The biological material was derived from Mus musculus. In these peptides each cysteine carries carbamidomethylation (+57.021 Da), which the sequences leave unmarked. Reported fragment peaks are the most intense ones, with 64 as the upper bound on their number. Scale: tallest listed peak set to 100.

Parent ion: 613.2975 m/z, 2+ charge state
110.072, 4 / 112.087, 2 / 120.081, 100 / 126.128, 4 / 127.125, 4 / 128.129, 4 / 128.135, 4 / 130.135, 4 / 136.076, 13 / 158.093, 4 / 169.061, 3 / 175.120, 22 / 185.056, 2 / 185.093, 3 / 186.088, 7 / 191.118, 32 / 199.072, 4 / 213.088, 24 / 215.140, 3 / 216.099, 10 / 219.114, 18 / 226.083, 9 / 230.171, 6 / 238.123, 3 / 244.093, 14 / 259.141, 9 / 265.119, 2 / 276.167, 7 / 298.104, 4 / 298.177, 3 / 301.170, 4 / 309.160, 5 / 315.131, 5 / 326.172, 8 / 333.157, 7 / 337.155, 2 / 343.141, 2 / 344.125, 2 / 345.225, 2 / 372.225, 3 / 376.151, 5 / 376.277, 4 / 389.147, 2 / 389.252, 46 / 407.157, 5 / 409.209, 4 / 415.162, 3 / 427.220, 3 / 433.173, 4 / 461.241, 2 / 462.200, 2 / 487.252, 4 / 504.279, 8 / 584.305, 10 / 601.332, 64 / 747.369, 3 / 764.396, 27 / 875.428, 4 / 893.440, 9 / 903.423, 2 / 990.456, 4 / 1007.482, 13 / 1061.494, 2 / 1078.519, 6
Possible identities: {"FANEYPN[+0.9840]ITR": 0.99}
Calculated mass: 1224.5775 Da; Precursor mass error: +2.4 ppm; From protein: Carboxypeptidase D (Cpd, O89001); Position in protein: 515-524; Organism: Mus musculus; Neutral mass: 1224.580 Da; Order not shown by the fragments: none
Matched peaks: [(175.120, "y1 +R"), (276.167, "y2 +T"), (389.252, "y3 +I"), (504.279, "y4 +N[+0.9840]"), (601.332, "y5 +P"), (301.170, "y5++"), (764.396, "y6 +Y"), (893.440, "y7 +E"), (1007.482, "y8 +N"), (1078.519, "y9 +A"), (219.114, "b2 +FA"), (333.157, "b3 +N"), (462.200, "b4 +E"), (158.093, "y1-NH3"), (259.141, "y2-NH3"), (372.225, "y3-NH3"), (487.252, "y4-NH3"), (584.305, "y5-NH3"), (747.369, "y6-NH3"), (875.428, "y7-H2O"), (990.456, "y8-NH3"), (1061.494, "y9-NH3"), (191.118, "a2"), (185.093, "int PN[+0.9840]-CO"), (186.088, "int AN"), (213.088, "int PN[+0.9840]"), (215.140, "int IT"), (216.099, "int NE-CO"), (226.083, "int NE-H2O"), (244.093, "int NE"), (315.131, "int ANE"), (326.172, "int PN[+0.9840]I"), (376.151, "int YPN[+0.9840]"), (389.147, "int NEY-H2O"), (407.157, "int NEY"), (427.220, "int PN[+0.9840]IT"), (112.087, "imm. R-NH3"), (120.081, "imm. F"), (136.076, "imm. Y")]